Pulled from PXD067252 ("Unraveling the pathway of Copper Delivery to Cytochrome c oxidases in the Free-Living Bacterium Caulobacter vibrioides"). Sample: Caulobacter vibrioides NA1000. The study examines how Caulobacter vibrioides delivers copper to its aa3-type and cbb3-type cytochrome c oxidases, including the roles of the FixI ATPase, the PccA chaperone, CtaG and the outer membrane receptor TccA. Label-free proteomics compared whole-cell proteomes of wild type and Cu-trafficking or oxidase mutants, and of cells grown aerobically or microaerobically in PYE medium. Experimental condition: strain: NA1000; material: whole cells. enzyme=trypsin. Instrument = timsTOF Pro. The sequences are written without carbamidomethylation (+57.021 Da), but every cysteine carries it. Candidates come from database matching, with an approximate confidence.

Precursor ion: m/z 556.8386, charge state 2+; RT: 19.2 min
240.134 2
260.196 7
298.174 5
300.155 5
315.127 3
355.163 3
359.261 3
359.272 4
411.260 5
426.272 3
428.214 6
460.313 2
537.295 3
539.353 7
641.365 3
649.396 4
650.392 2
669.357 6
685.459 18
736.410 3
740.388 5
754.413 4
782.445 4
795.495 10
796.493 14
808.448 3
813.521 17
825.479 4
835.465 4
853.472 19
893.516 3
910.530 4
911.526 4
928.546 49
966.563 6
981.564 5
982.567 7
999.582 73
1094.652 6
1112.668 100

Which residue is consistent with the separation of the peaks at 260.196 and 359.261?
Gap of 99.065 observed, consistent with residue mass 99.068 for valine (V).

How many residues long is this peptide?
10 amino acid residues.

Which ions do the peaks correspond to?
| m/z | ion |
|---|---|
| 260.20 | y(2) +LK |
| 359.26 | y(3) +V |
| 460.31 | y(4) +T |
| 685.46 | y(6) +KP |
| 813.52 | y(7) +Q |
| 928.55 | y(8) +D |
| 999.58 | y(9) +A |
| 300.16 | b(3) +IAD |
| 428.21 | b(4) +Q |
| 754.41 | b(7) +KPT |
| 853.47 | b(8) +V |
| 966.56 | b(9) +L |
| 539.35 | y(5)-H2O |
| 796.49 | y(7)-NH3 |
| 910.53 | y(8)-H2O |
| 911.53 | y(8)-NH3 |
| 981.56 | y(9)-H2O |
| 982.57 | y(9)-NH3 |
| 835.47 | b(8)-H2O |
| 825.48 | a(8) |
| 1112.67 | precursor |
| 298.17 | int PTV |
| 315.13 | int ADQ |
| 411.26 | int PTVL |
| 426.27 | int KPTV |

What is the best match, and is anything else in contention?
IADQKPTVLK
Match confidence: 0.99
Also possible: -

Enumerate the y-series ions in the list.
y2, y3, y4, y6, y7, y8 and y9.